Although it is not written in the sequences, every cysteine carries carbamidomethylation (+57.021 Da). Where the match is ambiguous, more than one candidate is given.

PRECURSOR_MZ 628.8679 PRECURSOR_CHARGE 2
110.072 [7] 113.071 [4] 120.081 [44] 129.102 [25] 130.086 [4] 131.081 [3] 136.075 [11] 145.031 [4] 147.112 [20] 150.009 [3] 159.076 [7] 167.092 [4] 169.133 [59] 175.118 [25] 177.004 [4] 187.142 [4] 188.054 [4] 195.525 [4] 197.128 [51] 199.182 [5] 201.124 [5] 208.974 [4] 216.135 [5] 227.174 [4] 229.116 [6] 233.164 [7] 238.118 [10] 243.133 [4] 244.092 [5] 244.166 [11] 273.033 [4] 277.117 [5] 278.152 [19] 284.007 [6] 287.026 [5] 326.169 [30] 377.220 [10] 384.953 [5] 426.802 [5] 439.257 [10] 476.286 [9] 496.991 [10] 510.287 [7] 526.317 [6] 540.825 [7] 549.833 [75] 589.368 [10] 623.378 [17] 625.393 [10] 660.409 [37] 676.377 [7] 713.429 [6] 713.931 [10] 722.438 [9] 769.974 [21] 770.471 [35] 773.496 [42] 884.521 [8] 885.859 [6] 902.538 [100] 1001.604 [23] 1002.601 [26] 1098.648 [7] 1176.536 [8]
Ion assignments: y1-H2O+ (129.102), y1-NH3+ (130.086), a2+ (131.081), y1+ (147.112), b2+ (159.076), int. PV-CO (169.133), int. PV (197.128), int. VE-CO (201.124), int. VE (229.116), b3-H2O+ (238.118), int. EL (243.133), y2+ (278.152), int. PVE (326.169), y3+ (377.220), int. PVEL (439.257), y4+ (476.286), int. PVELA (510.287), y10-H2O++ (540.825), y10++ (549.833), y5+ (589.368), int. PVELAL (623.378), y6+ (660.409), y7+ (773.496), y8-H2O+ (884.521), y8+ (902.538), y9+ (1001.604), y9+ isotope (1002.601), y10+ (1098.648)
Plausible peptides:
1) ASPVELALVVMK	almost certain, 99%
PTMs: none
Chemical formula: C57H101N13O16S
Precursor error: +0.2 ppm
Share of listed intensity explained: 67%
Backbone bonds with an ion: 10 of 11
Taxon: Homo sapiens
Precursor neutral mass: 1255.721 Da

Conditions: The analysed material came from Homo sapiens. Fragmentation = HCD.